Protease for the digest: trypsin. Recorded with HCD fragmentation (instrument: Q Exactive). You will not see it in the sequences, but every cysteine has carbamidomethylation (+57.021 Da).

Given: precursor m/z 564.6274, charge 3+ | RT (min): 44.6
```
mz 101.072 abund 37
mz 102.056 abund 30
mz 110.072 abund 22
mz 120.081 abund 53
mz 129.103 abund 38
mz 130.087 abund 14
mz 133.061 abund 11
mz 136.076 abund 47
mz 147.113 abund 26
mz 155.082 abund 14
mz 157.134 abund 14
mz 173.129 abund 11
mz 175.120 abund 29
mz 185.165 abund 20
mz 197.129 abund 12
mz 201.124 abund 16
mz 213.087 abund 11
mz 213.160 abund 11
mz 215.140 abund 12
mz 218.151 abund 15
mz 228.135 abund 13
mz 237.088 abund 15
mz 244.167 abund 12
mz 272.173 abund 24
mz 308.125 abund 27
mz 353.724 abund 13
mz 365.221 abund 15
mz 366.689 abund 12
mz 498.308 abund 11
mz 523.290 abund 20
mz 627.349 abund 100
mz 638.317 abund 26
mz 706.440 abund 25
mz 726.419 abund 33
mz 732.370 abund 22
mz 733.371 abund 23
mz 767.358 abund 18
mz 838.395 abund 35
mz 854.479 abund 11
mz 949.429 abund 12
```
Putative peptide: LRDLEVQAEDGTFAK
Probability correct: 0.99
PTMs: none
Error: +4.6 ppm
Explained intensity: 58%
Bonds covered: 10 of 14
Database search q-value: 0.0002
Order not fixed by the main ion series: L1-L4, G11-T12
Assignments: 147.113 [y1 +K], 218.151 [y2 +A], 365.221 [y3 +F], 523.290 [y5 +GT], 638.317 [y6 +D], 767.358 [y7 +E], 838.395 [y8 +A], 498.308 [b4], 627.349 [b5 +E], 726.419 [b6 +V], 854.479 [b7 +Q], 129.103 [y1-H2O], 130.087 [y1-NH3], 201.124 [y2-NH3], 949.429 [y9-NH3], 228.135 [internal VQ], 101.072 [Imm-Q], 102.056 [Imm-E], 120.081 [Imm-F]